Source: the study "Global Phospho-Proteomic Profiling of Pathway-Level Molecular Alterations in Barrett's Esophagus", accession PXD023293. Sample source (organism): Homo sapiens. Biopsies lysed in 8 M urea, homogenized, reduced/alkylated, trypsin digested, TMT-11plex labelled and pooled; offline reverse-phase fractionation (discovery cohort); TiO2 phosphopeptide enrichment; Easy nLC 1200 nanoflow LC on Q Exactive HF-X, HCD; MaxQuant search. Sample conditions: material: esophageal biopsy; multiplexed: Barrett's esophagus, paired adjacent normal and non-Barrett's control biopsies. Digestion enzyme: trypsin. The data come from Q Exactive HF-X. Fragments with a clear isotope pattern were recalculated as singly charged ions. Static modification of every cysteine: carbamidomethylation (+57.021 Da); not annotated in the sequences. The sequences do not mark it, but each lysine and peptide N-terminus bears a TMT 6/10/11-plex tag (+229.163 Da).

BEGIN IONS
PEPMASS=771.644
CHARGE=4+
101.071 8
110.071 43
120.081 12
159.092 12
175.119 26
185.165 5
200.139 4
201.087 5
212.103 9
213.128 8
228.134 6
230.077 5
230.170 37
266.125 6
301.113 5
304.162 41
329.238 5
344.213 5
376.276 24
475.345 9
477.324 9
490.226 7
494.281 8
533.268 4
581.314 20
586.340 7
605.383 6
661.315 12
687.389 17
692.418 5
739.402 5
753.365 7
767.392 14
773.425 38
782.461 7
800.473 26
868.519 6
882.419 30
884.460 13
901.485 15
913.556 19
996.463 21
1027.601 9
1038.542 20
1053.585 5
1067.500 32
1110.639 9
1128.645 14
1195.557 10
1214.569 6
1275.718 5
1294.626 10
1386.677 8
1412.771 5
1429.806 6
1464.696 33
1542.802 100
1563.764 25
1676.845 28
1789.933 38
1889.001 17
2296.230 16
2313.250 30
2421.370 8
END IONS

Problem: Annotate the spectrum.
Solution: y1 +R (175.119); y2 +E (304.162); y5 +LED (661.315); y10 (1464.696); y11 +V (1563.764); y12 +L (1676.845); y13 +I (1789.933); y14 +V (1889.001); b2 +TY (494.281); b3 +S (581.314); b4 +W (767.392); b5 +D (882.419); b6 +N (996.463); b7 +A (1067.500); b8 +Q (1195.557); b9 +V (1294.626); a4 (739.402); DNA internal (301.113); Q immonium (101.071); W immonium (159.092); whole tag (230.170)

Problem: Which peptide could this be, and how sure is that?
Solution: TYSWDNAQVILVGNKCDLEDER
Reliability: 99%
Next best: -